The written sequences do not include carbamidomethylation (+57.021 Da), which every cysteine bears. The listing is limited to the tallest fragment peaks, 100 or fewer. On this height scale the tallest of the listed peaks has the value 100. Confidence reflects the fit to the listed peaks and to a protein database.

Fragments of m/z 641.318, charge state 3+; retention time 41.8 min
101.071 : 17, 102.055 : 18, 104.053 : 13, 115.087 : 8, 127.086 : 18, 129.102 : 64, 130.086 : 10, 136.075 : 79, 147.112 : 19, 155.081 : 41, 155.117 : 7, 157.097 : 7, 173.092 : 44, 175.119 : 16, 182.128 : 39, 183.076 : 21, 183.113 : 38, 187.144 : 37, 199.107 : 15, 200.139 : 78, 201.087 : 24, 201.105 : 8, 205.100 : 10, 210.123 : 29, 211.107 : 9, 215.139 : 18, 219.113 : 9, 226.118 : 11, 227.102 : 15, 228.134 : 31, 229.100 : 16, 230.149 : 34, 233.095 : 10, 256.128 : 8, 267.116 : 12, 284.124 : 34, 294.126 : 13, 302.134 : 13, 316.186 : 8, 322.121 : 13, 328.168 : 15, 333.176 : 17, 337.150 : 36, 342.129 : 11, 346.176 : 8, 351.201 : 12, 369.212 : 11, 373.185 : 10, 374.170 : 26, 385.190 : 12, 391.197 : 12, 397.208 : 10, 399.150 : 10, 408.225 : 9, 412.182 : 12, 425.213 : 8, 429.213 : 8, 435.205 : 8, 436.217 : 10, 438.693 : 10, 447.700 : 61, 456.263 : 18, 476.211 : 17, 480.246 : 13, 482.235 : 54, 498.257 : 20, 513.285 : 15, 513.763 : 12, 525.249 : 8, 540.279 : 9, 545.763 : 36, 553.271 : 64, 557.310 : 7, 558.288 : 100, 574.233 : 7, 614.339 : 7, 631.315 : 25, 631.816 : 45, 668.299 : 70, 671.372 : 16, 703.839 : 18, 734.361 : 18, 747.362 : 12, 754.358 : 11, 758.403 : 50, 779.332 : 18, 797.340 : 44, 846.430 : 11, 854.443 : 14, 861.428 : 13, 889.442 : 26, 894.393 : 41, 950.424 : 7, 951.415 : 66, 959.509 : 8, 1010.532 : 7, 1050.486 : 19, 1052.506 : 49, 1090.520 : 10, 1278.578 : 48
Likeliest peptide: EATLTKPMVGPEDAGSYR
Confidence: very strong, 99%
PTMs: none
Bonds covered: 14 of 17
Protein: Izumo sperm-egg fusion protein 1 (IZUMO1, Q8IYV9)
Protein's organism: Homo sapiens
Measured neutral mass: 1920.932 Da
Residues the ladder does not order: E1-A2, P7-M8, S16-Y17
Fragment annotation: 102.06 a1 | 104.05 immonium M | 136.08 immonium Y | 173.09 a2 | 175.12 y1 | 183.08 b2-H2O | 201.09 b2 | 284.12 b3-H2O | 302.13 b3 | 316.19 internal TLT | 328.17 internal PMV | 342.13 internal PED | 385.19 internal PMVG | 397.21 b4-H2O | 399.15 internal GPED | 425.21 y3 | 438.69 y8-H2O(2+) | 447.70 y8(2+) | 456.26 internal KPMV | 476.21 y9(2+) | 482.24 y4 | 498.26 b5-H2O | 553.27 y5 | 668.30 y6 | 703.84 y13(2+) | 754.36 y14(2+) | 779.33 y7-H2O | 797.34 y7 | 854.44 b8-H2O | 861.43 y16(2+) | 894.39 y8 | 951.42 y9 | 1010.53 b10-H2O | 1050.49 y10 | 1278.58 y12

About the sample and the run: Species of origin: Homo sapiens. Experimental condition: material: ejaculated spermatozoa. Proteins were subjected to digestion with trypsin. Acquired with HCD fragmentation.